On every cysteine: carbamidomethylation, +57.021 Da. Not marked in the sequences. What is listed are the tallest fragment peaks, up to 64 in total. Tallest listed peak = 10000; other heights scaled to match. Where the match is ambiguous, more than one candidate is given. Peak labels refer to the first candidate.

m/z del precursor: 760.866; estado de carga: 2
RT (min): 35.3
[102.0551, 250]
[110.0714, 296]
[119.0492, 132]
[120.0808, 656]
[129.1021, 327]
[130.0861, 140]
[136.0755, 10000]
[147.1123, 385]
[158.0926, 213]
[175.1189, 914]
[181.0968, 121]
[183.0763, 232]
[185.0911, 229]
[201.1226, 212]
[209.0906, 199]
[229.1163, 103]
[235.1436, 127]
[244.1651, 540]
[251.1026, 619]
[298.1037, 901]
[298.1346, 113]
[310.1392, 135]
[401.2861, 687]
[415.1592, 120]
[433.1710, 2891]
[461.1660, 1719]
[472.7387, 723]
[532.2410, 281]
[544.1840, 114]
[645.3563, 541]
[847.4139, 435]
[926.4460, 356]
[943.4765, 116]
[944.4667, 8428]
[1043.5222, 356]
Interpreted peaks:
y1: 175.1189
y3: 401.2861
y5: 645.3563
y7: 847.4139
y8: 944.4667
y8^2: 472.7387
y1-NH3: 158.0926
b2-NH3: 183.0763
b3-NH3: 298.1037
b4-NH3: 461.1660
int(PS): 185.0911
int(DL-CO): 201.1226
int(DL): 229.1163
int(PSDQ[+0.9840]D): 544.1840
Imm-Y: 136.0755
Ranking: {"QADYVPSDQ[+0.9840]DLLR": "high"}
Molecular formula: C65H101N17O25 | Monoisotopic mass: 1519.7155 Da | Explained intensity: 76% | Bond coverage: 5 of 12 | Protein: Guanine nucleotide-binding protein G(s) subunit alpha isoforms short (GNAS, P63092) | Organism: Homo sapiens

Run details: Sampled organism(s): Homo sapiens. Sample conditions: run type: fraction series; material: post-mortem brain tissue; clinical group: dementia; fraction: ERLIC fraction 18. The proteins underwent trypsin digestion. Fragmentation: HCD.